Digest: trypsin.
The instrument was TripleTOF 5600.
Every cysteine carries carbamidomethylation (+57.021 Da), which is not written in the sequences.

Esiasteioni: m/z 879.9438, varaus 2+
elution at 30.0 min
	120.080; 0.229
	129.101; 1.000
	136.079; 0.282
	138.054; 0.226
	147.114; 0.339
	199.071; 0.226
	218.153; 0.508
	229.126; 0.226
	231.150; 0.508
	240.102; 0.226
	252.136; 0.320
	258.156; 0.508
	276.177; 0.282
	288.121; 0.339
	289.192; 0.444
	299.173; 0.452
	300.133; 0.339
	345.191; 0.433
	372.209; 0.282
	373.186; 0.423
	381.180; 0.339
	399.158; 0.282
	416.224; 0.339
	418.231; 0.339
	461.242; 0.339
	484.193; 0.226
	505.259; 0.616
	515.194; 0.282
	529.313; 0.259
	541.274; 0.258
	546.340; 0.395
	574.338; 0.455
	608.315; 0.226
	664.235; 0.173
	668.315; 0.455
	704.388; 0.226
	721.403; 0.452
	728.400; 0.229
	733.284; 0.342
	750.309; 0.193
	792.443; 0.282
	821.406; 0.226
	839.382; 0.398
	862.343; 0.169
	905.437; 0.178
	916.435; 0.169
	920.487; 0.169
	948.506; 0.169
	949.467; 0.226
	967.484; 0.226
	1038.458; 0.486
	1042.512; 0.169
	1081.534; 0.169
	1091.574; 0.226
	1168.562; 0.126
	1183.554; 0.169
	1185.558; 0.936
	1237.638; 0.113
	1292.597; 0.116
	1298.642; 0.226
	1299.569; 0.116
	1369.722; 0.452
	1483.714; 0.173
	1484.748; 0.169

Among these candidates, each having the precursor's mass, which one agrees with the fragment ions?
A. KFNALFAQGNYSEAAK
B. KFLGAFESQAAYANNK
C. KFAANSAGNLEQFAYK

A, sequence KFNALFAQGNYSEAAK. Counting the matched b and y ions gives 16 for A, 2 for B and 2 for C.

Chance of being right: 0.99
Explained peaks: y1 +K (147.114), y2 +A (218.153), y3 +A (289.192), y4 +E (418.231), y5 +S (505.259), y6 +Y (668.315), y8 +GN (839.382), y11 +FAQ (1185.558), y12 +L (1298.642), y14 +NA (1483.714), b4 (461.242), b5 +L (574.338), b6 +F (721.403), b7 +A (792.443), b8 +Q (920.487), b10 +GN (1091.574), y1-H2O (129.101), b2-H2O (258.156), b3-H2O (372.209), b3-NH3 (373.186), b6-NH3 (704.388), a5 (546.340), internal SEA (288.121), internal NAL (299.173), internal QGN (300.133), F immonium (120.080)